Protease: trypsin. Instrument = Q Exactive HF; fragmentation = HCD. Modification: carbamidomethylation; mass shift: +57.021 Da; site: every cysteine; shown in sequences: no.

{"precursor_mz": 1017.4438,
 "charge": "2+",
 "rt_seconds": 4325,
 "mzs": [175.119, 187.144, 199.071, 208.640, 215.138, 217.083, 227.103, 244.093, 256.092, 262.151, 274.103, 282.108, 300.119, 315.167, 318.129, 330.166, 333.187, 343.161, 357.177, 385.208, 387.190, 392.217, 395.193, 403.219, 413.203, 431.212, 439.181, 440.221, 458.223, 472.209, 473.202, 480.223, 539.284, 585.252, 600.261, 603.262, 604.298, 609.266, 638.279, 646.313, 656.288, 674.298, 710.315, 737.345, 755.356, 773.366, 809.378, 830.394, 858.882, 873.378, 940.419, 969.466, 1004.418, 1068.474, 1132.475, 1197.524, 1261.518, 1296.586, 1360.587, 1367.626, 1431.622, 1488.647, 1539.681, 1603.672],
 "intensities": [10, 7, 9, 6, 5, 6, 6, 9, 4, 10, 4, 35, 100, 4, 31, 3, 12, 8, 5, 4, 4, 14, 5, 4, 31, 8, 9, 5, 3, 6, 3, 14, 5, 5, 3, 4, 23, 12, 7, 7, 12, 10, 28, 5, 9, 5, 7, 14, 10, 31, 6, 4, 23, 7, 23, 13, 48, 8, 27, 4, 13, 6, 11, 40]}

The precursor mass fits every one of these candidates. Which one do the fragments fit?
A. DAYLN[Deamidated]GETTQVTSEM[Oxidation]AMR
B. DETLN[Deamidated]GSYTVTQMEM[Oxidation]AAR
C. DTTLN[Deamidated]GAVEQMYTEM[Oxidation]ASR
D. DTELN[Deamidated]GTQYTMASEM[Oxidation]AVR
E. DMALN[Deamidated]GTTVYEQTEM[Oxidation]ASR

C

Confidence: 0.99
Labelled peaks: y1 175.119, y2 262.151, y3 333.187, y4 480.223, y5 609.266, y6 710.315, y7 873.378, y8 1004.418, y9 1132.475, y10 1261.518, y11 1360.587, y12 1431.622, y13 1488.647, y14 1603.672, y15²⁺ 858.882, b2 217.083, b3 318.129, b4 431.212, b6 603.262, b7 674.298, b8 773.366, y6-CH4SO 646.313, y7-CH4SO 809.378, y8-CH4SO 940.419, y9-CH4SO 1068.474, y10-CH4SO 1197.524, y11-CH4SO 1296.586, y12-CH4SO 1367.626, y14-CH4SO 1539.681, b2-H2O 199.071, b3-H2O 300.119, b4-H2O 413.203, b6-H2O 585.252, b7-H2O 656.288, b8-H2O 755.356, a4 403.219, internal TL-CO 187.144, internal TL 215.138, internal N[Deamidated]GA 244.093, internal TLN[Deamidated] 330.166, internal N[Deamidated]GAV 343.161, internal VEQ 357.177, internal TLN[Deamidated]G 387.190